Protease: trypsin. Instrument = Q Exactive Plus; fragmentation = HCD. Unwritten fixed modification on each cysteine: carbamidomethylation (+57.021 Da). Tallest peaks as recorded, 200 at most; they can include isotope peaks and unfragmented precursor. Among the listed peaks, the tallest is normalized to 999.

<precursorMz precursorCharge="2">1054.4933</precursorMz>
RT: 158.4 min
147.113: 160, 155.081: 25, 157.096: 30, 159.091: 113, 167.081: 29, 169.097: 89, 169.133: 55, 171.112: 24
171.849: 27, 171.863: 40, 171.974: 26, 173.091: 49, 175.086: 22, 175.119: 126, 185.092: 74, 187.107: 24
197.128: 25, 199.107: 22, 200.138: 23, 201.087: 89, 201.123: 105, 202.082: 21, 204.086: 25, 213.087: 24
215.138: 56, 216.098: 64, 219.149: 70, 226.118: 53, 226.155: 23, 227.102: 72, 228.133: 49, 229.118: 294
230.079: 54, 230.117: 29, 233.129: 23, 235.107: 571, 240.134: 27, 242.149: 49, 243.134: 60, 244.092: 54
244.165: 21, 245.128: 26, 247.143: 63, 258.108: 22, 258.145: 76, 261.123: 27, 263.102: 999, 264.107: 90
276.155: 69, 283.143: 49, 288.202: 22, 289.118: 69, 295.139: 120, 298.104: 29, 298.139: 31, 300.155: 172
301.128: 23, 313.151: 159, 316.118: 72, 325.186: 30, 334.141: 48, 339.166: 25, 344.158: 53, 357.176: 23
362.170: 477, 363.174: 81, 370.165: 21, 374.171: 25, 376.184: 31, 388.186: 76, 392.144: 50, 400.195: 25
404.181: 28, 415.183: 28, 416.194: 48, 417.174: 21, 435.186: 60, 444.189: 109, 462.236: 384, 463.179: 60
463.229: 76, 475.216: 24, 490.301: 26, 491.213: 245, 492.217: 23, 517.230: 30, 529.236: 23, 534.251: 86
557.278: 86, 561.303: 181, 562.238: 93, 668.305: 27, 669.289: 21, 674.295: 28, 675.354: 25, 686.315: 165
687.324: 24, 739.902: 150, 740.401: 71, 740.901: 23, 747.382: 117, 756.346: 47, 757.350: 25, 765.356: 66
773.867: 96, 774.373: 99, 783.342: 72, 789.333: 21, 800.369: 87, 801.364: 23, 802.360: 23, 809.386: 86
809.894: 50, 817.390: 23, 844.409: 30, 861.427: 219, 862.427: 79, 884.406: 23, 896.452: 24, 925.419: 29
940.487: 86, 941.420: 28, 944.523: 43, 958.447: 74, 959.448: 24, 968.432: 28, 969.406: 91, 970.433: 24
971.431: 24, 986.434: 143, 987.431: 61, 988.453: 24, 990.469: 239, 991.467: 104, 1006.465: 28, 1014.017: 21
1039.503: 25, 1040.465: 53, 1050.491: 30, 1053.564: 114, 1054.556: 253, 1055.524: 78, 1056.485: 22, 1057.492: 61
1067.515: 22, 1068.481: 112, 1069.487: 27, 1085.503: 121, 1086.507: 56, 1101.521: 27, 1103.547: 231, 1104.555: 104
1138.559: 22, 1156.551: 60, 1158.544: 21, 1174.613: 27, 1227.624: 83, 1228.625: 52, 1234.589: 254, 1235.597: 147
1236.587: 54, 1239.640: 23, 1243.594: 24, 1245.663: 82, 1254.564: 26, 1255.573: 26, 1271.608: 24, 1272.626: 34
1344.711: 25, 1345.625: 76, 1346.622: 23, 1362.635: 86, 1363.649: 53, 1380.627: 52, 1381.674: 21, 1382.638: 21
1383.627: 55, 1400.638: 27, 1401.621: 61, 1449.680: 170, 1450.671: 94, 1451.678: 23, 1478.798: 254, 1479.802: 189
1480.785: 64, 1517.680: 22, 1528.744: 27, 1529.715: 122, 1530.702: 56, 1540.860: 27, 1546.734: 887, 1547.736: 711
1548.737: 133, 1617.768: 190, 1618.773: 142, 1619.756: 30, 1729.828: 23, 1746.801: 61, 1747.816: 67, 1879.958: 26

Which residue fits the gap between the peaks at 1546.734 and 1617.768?
The observed gap, 71.034, agrees with the residue mass of alanine (A), 71.037.

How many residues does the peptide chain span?
17 residues long.

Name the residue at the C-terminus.
Lysine, K.

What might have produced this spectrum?
DFVEAPSQMLENWVWEK [99%]

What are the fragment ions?
y1	147.11
int. PS-CO	157.10
W immonium	159.09
int. PS-H2O	167.08
int. AP	169.10
int. EA-CO	173.09
int. PS	185.09
int. EA	201.09
int. VE-CO	201.12
int. LE-CO	215.14
int. SQ	216.10
int. FV-CO	219.15
int. VE	229.12
a2	235.11
int. LE	243.13
int. EN	244.09
int. FV	247.14
y2-H2O	258.15
b2	263.10
b2 isotope	264.11
y2	276.16
int. PSQ-H2O	295.14
int. EAP	298.14
int. VEA	300.16
int. NW	301.13
int. PSQ	313.15
int. LEN-H2O	339.17
b3-H2O	344.16
int. LEN	357.18
b3	362.17
b3 isotope	363.17
int. FVE	376.18
int. NWV	400.20
int. PSQM	444.19
y3	462.24
b4	491.21
b4 isotope	492.22
int. ENWV	529.24
int. PSQML	557.28
y4	561.30
int. PSQMLE	686.32
int. PSQMLE isotope	687.32
y5	747.38
y12-NH3 2+	765.36
y12 2+	773.87
y12 2+ isotope	774.37
y13 2+	809.39
y13 2+ isotope	809.89
y6	861.43
y6 isotope	862.43
y7	990.47
y7 isotope	991.47
y8	1103.55
y8 isotope	1104.56
y9	1234.59
y9 isotope	1235.60
y10-NH3	1345.63
y10-NH3 isotope	1346.62
y10	1362.64
y10 isotope	1363.65
y11	1449.68
y12-NH3	1529.72
y12	1546.73
y12 isotope	1547.74
y12 2nd isotope	1548.74
y13	1617.77
y13 isotope	1618.77
y14	1746.80
y14 isotope	1747.82